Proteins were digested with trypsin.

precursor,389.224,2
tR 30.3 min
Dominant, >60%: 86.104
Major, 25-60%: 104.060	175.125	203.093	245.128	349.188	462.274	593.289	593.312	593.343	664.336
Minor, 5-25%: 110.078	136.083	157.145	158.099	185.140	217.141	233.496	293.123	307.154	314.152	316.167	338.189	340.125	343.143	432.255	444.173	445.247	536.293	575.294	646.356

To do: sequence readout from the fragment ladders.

The precursor ion (m/z 389.224, charge 2+) has a neutral mass of 776.433 Da.

y ions read from the C-terminal end; the starting point is water plus a proton (19.018):
y1 175.125: +156.107 = R
y3 349.188: +174.063 = perhaps S + S
y4 462.274: +113.086 = L/I
y5 593.312: +131.038 = M
y6 664.336: +71.024 = A
Mass difference, last y ion to MH+: 113.10 = L/I

So far the sequence reads LAML<174.063>R, with masses in place of the unread parts. Any L could be I.

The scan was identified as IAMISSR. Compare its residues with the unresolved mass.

174.063: SS, 174.064 by calculation
Total: 776.421 Da calculated, 776.433 Da from the precursor.

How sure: confident, 99%
Ion assignments: 462.27 -> y4; 664.34 -> y6; 593.31 -> y5; 349.19 -> y3; 175.13 -> y1; 245.13 -> y2-17; 158.10 -> y1-17; 445.25 -> y4-17; 575.29 -> y5-18; 316.17 -> b3; 646.36 -> y6-18